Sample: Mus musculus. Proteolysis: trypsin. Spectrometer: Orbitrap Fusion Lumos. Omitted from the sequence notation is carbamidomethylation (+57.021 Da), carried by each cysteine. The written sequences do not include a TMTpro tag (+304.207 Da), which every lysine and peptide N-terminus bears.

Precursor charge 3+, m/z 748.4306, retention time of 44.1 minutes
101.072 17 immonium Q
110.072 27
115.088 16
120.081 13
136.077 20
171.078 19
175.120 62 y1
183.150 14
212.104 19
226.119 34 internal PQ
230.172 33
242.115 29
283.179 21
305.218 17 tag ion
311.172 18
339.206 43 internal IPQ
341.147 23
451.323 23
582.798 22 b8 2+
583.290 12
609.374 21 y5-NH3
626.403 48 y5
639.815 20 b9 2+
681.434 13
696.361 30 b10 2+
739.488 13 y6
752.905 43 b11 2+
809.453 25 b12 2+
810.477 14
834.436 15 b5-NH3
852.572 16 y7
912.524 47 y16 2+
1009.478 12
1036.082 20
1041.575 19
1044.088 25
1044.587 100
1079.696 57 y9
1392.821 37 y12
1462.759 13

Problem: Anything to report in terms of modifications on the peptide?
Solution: No.

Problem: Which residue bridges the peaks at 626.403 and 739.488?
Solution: The residue matching the gap of 113.085 is leucine or isoleucine (L/I), residue mass 113.084.

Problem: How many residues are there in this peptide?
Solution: Residues: 17.

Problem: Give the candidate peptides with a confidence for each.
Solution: {"DSTSRPTDNILIPQLIR": 0.99}

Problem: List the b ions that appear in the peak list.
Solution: b8, b9, b10, b11 and b12.

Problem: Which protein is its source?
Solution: Translocation protein SEC63 homolog (Sec63, Q8VHE0), residues 263 to 279.